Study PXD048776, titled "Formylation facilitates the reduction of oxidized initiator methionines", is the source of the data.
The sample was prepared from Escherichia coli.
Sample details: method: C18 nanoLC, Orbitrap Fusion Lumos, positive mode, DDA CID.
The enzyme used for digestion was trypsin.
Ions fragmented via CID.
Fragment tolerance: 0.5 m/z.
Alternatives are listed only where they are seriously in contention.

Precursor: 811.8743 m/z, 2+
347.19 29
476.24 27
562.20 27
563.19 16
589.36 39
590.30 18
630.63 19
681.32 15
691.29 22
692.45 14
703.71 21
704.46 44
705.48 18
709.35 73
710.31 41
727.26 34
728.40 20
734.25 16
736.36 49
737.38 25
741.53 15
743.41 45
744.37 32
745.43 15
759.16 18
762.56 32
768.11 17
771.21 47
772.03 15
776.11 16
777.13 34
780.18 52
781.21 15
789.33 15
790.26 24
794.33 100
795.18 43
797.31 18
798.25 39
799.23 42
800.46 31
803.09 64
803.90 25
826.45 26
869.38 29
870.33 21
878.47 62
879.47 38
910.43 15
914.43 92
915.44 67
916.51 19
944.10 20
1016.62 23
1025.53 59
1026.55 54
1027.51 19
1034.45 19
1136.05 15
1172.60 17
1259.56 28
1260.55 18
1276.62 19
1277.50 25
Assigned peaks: 347.19 = y3 +SLK | 476.24 = y4 +E | 589.36 = y5 +L | 736.36 = y6 +M[+15.9949] | 878.47 = y8 +AA | 1025.53 = y9 +F | 1172.60 = y10 +M[+15.9949] | 1259.56 = y11 +S | 1034.45 = b9 | 1276.62 = b11 +LE | 727.26 = b6-H2O | 869.38 = b8-H2O | 803.09 = p-H2O++ | 590.30 = y5 M+1 | 728.40 = b6-H2O M+1 | 737.38 = y6 M+1 | 879.47 = y8 M+1 | 1260.55 = y11 M+1
Assignment: ESFSM[+15.9949]FAAM[+15.9949]LESLK (very high)
Modifications: oxidation on M5 and oxidation on M9
Formula: C71H111N15O24S2
Precursor error: -1.7 ppm
Bonds covered: 8 of 13
Protein: Protein translocase subunit SecA (secA, Q8X996)
Protein positions: 806-819
Precursor neutral mass: 1621.734 Da
Residues whose order the peaks leave open: E1-F3, S12-K14